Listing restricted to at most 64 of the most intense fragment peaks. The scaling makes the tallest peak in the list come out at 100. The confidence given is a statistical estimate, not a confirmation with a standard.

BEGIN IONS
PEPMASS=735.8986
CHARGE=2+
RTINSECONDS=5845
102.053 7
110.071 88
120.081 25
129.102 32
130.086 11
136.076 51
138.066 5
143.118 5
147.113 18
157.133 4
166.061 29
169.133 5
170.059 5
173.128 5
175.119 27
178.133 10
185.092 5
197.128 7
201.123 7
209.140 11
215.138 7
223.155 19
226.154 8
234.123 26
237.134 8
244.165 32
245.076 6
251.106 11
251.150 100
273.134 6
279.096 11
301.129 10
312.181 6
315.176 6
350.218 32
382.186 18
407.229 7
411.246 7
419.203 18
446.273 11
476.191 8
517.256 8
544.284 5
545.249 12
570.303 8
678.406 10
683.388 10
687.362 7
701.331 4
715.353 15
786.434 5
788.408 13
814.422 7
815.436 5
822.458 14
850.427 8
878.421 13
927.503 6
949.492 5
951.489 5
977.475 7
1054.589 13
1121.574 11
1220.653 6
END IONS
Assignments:
* 147.113 = y1
* 244.165 = y2
* 407.229 = y3
* 544.284 = y4
* 788.408 = y6
* 1121.574 = y9
* 1220.653 = y10
* 251.150 = b2
* 350.218 = b3
* 570.303 = b5
* 683.388 = b6
* 927.503 = b8
* 129.102 = y1-H2O
* 130.086 = y1-NH3
* 226.154 = y2-H2O
* 223.155 = a2
* 209.140 = int(HV-CO)
* 237.134 = int(HV)
* 273.134 = int(HY-CO)
* 301.129 = int(HY)
* 382.186 = int(PFH)
* 545.249 = int(PFHY)
* 110.071 = Imm-H
* 120.081 = Imm-F
* 136.076 = Imm-Y
ID: LHVYGLPFHYPK
Conf.: very high, 99%
Formula: C74H103N17O15
Monoisotopic mass: 1469.7820 Da
Error: +0.5 ppm
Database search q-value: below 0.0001

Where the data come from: The sample analysed here came from Schistosoma mansoni. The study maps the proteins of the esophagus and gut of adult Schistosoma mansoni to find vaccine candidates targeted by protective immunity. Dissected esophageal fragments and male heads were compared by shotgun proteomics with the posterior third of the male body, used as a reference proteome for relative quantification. Sample conditions: material: male posterior third (back end); time: adult, 45 days after mouse infection; sex: male. The digestion used trypsin.